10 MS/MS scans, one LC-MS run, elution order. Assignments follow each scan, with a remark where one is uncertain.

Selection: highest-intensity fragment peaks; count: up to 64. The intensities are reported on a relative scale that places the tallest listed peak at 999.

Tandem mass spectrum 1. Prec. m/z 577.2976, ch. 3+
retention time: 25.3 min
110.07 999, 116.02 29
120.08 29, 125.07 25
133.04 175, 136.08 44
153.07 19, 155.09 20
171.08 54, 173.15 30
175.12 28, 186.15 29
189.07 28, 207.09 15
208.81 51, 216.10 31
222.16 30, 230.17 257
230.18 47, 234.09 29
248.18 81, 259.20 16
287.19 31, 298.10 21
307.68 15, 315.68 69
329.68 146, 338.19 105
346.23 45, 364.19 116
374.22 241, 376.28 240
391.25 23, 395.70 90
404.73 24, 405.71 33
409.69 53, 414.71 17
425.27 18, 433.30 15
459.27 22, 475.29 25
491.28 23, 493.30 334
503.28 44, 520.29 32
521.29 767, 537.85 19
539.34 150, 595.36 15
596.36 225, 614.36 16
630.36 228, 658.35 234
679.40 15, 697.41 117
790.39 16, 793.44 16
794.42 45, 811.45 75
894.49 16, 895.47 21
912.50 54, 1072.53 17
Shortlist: not identified
Observed mass: 1728.871 Da

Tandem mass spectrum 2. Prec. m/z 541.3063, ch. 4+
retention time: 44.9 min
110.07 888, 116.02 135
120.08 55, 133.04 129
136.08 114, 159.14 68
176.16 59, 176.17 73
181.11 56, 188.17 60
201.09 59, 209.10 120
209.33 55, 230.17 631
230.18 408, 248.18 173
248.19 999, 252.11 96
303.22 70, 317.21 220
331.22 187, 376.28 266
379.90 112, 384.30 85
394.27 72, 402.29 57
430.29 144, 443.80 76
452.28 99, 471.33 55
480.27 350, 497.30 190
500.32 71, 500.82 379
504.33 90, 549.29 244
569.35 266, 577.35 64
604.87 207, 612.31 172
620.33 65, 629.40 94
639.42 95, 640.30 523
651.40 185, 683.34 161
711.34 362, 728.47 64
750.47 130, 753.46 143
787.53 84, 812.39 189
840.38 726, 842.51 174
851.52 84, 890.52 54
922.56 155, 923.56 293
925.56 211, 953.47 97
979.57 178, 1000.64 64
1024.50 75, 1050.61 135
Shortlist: no confident match
Observed mass: 2161.196 Da

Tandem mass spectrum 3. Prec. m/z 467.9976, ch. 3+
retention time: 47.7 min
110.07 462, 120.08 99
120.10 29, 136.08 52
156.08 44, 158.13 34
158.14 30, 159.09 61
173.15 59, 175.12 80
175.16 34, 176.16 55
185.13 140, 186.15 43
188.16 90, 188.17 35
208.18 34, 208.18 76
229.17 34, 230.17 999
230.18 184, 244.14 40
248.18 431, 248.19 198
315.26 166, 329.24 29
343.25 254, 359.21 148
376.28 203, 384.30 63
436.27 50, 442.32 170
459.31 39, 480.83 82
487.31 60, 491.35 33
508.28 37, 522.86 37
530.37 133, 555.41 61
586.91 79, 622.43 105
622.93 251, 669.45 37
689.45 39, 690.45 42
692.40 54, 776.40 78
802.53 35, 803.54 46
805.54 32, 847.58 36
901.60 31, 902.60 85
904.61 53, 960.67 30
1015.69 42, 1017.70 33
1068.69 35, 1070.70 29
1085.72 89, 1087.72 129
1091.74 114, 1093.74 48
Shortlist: unidentified
Observed mass: 1400.971 Da

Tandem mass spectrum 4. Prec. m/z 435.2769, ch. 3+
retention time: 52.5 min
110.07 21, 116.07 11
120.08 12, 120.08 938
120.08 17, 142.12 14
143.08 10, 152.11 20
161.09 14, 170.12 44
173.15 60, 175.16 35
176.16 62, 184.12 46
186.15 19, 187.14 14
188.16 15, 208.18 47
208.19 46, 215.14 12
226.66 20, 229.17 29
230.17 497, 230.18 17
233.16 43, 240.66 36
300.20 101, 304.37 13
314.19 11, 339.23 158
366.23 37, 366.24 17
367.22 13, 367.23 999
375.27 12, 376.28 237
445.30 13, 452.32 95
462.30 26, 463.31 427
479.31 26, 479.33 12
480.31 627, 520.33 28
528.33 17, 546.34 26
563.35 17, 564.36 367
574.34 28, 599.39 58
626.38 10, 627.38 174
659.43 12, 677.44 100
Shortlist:
#1 (tmt)-HLFLTSK(tmt) (confidence 70%)
Observed mass: 1302.809 Da
Fragment annotation:
110.07: immonium H
120.08: immonium F
184.12: b1(2+)
187.14: internal-LT-CO
215.14: internal-LT
230.17: tag ion
240.66: b2(2+)
314.19: b3(2+)
339.23: a1
367.23: b1
376.28: y1
445.30: y2-H2O
452.32: a2
462.30: b2-H2O
463.31: y2
480.31: b2
546.34: y3-H2O
564.36: y3
599.39: a3
627.38: b3
659.43: y4-H2O
677.44: y4

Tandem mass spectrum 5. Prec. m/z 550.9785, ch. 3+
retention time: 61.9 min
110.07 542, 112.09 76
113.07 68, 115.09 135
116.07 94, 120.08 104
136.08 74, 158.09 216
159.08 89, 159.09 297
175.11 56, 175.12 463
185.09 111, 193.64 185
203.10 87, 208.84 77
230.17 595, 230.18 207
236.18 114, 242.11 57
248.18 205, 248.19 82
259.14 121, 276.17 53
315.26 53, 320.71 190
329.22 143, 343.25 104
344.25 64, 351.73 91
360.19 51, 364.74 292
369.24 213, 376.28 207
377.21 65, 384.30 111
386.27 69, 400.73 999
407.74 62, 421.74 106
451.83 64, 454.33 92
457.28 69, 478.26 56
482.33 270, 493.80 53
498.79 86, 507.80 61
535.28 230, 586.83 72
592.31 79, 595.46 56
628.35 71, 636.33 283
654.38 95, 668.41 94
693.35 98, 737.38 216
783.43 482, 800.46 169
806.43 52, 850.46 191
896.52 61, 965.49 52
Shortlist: unknown
Observed mass: 1649.914 Da

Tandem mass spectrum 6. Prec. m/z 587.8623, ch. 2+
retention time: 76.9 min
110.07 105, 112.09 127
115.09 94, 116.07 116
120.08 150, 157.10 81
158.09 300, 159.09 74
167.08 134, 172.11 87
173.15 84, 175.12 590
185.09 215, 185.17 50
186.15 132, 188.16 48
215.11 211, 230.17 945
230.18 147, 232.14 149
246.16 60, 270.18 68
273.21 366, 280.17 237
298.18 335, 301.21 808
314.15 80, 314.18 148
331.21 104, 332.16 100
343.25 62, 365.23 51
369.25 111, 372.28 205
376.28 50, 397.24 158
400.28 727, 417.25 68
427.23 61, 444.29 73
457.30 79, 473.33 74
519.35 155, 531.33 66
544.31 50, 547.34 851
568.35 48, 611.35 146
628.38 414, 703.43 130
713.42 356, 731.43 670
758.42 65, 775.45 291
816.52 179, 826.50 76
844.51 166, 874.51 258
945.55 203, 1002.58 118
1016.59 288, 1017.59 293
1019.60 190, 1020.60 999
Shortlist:
#1 (tmt)-LMGSILGVR (confidence 70%)
Observed mass: 1173.710 Da
Fragment annotation:
112.09: immonium R-NH3
158.09: y1-NH3
175.12: y1
230.17: tag ion
314.18: y3-NH3
331.21: y3
343.25: b1
444.29: y4
703.43: a5
713.42: b5-H2O
731.43: b5
816.52: a6
826.50: b6-H2O
844.51: b6

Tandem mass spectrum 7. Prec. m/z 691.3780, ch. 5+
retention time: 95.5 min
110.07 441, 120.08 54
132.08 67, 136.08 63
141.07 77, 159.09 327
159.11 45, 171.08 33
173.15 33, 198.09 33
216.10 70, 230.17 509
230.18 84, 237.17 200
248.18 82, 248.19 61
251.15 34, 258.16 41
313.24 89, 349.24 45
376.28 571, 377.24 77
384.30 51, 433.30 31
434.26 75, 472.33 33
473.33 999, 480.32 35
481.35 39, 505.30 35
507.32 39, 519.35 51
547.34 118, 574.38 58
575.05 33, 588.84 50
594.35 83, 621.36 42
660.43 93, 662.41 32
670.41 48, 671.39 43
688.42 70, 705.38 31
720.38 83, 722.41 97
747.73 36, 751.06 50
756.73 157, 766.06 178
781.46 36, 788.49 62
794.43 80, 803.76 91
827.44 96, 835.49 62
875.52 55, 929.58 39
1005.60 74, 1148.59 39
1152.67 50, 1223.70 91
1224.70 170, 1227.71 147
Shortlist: no peptide assigned
Observed mass: 3451.854 Da
Several fragments fit a peptide of similar m/z: (tmt)-FGLIQSMK(tmt) (2+), giving y1 376.28, b2 434.26, y2 507.32, b3 547.34, y3 594.35, b4 660.43, y4 722.41, b5 788.49, y5 835.49, b6 875.52, y7 1005.60

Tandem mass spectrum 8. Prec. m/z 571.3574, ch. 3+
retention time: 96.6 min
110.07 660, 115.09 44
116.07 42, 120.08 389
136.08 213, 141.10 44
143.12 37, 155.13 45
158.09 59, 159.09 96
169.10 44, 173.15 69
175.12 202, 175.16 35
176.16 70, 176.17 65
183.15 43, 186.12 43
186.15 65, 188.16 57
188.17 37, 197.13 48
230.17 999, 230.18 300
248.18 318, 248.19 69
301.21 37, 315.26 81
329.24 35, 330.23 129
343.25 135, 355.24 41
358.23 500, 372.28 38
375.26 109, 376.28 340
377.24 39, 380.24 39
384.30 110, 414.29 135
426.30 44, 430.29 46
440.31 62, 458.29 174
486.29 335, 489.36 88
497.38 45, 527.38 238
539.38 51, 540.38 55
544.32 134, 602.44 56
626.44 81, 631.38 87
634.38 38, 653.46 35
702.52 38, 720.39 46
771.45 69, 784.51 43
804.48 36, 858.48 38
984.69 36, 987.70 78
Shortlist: not identified
Observed mass: 1711.050 Da

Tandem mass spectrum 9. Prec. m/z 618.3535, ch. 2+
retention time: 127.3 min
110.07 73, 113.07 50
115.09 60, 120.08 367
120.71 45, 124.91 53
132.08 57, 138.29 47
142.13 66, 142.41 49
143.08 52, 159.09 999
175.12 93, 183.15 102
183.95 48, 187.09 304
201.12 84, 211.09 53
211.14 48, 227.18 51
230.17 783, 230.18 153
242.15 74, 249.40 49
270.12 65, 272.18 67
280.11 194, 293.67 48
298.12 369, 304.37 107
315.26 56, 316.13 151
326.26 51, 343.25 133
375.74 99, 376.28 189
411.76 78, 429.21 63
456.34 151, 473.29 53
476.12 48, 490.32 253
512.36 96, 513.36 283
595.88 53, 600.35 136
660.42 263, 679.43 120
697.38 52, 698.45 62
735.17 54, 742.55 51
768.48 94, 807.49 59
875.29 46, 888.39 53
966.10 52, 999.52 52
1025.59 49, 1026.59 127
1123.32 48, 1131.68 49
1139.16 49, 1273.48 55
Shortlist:
#1 (ac)-SWLFGINK(tmt) (confidence 75%)
Observed mass: 1234.692 Da
Fragment annotation:
120.08: immonium F
159.09: immonium W
230.17: tag ion
298.12: b2-H2O
316.13: b2
376.28: y1
429.21: b3
473.29: y2-NH3
490.32: y2
660.42: y4
807.49: y5

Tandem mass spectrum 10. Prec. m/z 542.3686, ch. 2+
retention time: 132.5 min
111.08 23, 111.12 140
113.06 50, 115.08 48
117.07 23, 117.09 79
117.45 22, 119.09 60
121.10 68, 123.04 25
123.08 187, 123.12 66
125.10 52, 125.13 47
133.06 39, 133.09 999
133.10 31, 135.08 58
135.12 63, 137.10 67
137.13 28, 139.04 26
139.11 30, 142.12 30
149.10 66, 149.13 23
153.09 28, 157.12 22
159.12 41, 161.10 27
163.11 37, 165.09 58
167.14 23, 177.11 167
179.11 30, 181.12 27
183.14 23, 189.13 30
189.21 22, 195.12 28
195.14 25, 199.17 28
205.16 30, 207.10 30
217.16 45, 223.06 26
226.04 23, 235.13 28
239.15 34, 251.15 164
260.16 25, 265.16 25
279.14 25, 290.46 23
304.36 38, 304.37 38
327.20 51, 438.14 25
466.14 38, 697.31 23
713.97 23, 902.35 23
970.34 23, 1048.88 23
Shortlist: unassigned
Observed mass: 1082.723 Da

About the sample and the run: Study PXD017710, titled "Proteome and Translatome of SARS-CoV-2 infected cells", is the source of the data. In terms of species, the sample is from Homo sapiens. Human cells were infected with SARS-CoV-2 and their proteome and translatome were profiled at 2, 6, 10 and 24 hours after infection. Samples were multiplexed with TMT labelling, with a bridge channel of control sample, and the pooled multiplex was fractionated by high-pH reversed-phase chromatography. Sample details: run type: fraction series; material: cells; fraction: 8. Digestion protease: trypsin. Fragmentation: HCD; instrument: Q Exactive HF.